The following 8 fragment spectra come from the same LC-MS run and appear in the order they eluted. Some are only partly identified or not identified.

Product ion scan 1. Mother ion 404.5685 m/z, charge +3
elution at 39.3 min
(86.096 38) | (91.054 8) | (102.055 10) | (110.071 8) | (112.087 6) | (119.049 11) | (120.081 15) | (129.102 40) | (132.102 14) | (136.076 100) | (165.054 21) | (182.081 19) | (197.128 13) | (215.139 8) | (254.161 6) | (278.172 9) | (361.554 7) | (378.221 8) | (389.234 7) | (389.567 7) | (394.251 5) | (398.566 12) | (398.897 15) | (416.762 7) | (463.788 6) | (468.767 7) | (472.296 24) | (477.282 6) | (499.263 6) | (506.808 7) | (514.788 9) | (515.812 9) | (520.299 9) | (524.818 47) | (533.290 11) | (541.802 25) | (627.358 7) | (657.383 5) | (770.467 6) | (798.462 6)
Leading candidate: no confident match
Observed mass: 1210.684 Da

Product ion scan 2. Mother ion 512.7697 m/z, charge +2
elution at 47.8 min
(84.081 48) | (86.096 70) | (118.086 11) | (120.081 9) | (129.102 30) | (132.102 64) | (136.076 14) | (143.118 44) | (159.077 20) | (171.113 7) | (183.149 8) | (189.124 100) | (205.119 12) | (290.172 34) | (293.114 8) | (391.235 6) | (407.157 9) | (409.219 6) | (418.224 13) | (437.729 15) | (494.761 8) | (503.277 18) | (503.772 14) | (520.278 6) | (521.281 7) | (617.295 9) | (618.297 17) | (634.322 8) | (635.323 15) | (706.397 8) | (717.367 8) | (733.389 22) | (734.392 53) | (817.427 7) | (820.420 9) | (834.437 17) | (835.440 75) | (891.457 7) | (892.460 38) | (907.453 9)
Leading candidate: IFTASNVSSV
Chance of being right: 0.85
Alternative assignments: none of these (confidence 0.15)
Precursor mass error: +1.1 ppm | Observed mass: 1023.525 Da
Explained peaks:
y1	118.086
y2	205.119
b5	520.278
b6	634.322
b7	733.389
b8	820.420
b9	907.453
b6-NH3	617.295
imm(L/I)	86.096
imm(F)	120.081
Apparently also in the isolation window: KVYENVTGL, 2+, precursor 511.78. Ions: y1 132.102, y2 189.124, y3 290.172, b3 391.235, b7 834.437, b8 891.457

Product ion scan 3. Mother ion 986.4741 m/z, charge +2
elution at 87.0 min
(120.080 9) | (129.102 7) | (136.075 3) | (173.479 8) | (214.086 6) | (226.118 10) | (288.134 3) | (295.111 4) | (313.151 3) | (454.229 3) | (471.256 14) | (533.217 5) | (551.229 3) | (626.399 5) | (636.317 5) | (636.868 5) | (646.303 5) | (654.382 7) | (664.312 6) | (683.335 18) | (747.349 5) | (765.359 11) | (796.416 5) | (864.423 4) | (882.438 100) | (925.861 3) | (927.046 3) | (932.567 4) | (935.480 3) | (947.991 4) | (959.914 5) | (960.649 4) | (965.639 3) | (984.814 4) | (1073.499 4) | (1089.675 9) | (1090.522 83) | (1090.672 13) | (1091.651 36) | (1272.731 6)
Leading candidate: unidentified
Observed mass: 1970.934 Da

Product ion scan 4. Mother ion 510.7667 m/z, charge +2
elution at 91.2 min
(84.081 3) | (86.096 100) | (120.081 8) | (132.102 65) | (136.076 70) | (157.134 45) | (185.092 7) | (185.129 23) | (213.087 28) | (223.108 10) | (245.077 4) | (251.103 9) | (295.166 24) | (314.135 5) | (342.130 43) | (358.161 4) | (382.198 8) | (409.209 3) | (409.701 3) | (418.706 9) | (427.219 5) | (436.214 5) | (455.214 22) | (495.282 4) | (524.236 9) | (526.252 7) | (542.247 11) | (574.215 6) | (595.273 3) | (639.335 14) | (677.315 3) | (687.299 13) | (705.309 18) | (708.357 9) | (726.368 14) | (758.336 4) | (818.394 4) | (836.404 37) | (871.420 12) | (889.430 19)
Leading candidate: ALPDELSYI
Chance of being right: 0.90
Precursor mass error: +1.3 ppm | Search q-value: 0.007 | Protein: Intermembrane lipid transfer protein VPS13C (VPS13C, Q709C8) | Observed mass: 1019.519 Da
Explained peaks:
y1	132.102
y2	295.166
y3	382.198
y4	495.282
y7	836.404
b2	185.129
b5	526.252
b6	639.335
b7	726.368
b8	889.430
y7-H2O	818.394
b7-H2O	708.357
b8-H2O	871.420
a2	157.134
internal PD-CO	185.092
internal PD	213.087
internal SY-CO	223.108
internal DE	245.077
internal SY	251.103
internal PDE	342.130
internal DEL	358.161
internal LPDE	455.214
internal PDELS	542.247
internal PDELSY	705.309
imm(L/I)	86.096
imm(Y)	136.076

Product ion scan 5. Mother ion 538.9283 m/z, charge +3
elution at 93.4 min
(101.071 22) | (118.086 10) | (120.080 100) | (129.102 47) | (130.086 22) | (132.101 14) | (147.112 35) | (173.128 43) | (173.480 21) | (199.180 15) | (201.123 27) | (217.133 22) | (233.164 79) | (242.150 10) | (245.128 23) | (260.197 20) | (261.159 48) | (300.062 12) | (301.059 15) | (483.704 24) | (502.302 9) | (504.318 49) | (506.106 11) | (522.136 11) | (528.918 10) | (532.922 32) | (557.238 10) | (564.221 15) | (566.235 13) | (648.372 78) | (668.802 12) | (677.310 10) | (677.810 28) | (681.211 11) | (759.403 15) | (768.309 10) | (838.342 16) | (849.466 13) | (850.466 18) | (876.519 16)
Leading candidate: unidentified
Observed mass: 1613.763 Da

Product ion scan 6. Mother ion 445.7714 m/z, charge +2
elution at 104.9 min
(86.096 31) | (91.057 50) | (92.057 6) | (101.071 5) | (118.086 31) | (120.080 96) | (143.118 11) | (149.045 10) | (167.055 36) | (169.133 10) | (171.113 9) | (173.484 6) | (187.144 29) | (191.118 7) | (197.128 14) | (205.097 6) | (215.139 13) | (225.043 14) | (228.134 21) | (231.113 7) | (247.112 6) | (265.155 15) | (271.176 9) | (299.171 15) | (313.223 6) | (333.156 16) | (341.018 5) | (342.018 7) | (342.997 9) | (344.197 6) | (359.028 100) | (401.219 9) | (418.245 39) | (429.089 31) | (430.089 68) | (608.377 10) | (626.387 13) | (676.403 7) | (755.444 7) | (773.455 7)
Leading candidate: TILGGIAFV
Chance of being right: 0.35
Alternative assignments: LTAGVLAFV (confidence 0.30); none of these (confidence 0.35)
The evidence is split between these peptides.
Observed mass: 889.528 Da
Explained peaks, assuming the first:
y1	118.086
y2	265.155
y7	676.403
b2	215.139
b7	626.387
b8	773.455
b2-H2O	197.128
b7-H2O	608.377
b8-H2O	755.444
a2	187.144
internal LGG	228.134
internal GGIA	299.171
imm(L/I)	86.096
imm(F)	120.080

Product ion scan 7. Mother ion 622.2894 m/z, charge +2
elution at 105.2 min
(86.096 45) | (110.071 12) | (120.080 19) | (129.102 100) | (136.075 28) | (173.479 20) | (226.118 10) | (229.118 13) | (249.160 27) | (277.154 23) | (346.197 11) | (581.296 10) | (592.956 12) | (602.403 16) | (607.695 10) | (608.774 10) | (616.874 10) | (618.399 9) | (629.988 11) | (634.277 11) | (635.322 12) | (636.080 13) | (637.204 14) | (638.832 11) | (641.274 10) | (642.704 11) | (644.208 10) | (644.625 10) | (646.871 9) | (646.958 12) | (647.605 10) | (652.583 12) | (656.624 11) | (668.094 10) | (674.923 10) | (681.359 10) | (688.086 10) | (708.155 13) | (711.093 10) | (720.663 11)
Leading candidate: not identified
Observed mass: 1242.564 Da

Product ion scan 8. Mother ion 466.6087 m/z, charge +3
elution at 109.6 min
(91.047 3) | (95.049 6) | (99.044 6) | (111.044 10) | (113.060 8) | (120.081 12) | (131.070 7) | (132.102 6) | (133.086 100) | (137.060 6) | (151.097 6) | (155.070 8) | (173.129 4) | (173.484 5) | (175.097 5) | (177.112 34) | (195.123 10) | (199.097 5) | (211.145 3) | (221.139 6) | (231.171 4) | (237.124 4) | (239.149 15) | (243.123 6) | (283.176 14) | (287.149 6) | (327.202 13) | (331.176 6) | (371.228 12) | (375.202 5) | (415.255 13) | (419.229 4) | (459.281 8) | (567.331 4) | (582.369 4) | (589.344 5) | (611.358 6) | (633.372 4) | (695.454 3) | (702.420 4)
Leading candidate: not identified
Observed mass: 1396.804 Da

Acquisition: The sample was prepared from Homo sapiens. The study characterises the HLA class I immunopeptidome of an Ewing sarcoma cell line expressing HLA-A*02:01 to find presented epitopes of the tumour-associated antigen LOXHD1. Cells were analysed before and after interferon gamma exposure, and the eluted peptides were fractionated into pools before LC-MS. Recorded for this sample: run type: fraction series; strain: SK-N-MC expressing HLA-A*02:01; material: cells; health: Ewing sarcoma; treatment: interferon gamma; dose: 100 IU/mL; time: 24 h; extract: HLA class I peptides (bb7.2 immunoprecipitation); fraction: 6. The spectra come from peptides that were not subjected to protease digestion. Spectra were acquired by HCD fragmentation; the instrument was Orbitrap Fusion.